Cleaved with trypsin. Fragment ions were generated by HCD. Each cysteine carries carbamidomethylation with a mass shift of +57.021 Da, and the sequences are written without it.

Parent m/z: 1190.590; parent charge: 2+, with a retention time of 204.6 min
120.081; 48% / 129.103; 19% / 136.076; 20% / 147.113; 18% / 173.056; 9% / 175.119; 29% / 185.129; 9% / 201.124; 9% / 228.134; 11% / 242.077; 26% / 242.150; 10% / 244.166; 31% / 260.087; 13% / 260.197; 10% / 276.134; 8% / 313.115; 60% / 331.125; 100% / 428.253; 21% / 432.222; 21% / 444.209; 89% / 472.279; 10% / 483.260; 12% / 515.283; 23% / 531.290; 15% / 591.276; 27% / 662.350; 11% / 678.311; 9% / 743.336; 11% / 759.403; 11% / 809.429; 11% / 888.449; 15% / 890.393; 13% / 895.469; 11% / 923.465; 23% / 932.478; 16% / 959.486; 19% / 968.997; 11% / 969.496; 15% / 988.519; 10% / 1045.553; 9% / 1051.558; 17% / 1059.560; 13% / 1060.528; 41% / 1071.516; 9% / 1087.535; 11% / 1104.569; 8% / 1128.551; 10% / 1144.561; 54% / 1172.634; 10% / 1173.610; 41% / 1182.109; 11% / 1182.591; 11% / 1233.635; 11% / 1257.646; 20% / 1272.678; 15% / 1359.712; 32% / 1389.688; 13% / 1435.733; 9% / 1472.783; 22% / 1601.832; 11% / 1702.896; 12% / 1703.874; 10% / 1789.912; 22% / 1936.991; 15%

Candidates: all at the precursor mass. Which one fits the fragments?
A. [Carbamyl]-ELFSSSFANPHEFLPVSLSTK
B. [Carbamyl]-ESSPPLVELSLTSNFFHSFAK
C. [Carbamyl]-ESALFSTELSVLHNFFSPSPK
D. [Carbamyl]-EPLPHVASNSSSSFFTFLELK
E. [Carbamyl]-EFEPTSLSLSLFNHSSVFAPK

C

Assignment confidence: near certain, 99%
Peak assignments: 331.125 [b3], 444.209 [b4], 313.115 [b3-H2O], 120.081 [immonium F], 1173.610 [y10], 1060.528 [y9], 1359.712 [y12], 244.166 [y2], 591.276 [b5], 242.077 [b2-H2O], 515.283 [y5], 923.465 [y8], 1472.783 [y13], 1789.912 [y16], 428.253 [y4], 129.103 [y1-H2O], 147.113 [y1], 1272.678 [y11], 1936.991 [y17], 969.496 [y17^2+ 13C], 260.087 [b2], 890.393 [b8-H2O], 1702.896 [y15], 809.429 [y7], 662.350 [y6], 895.469 [y16^2+], 968.997 [y17^2+], 1601.832 [y14], 201.124 [int. LS], 173.056 [b1], 678.311 [b6], 185.129 [int. AL], 1104.569 [y20^2+]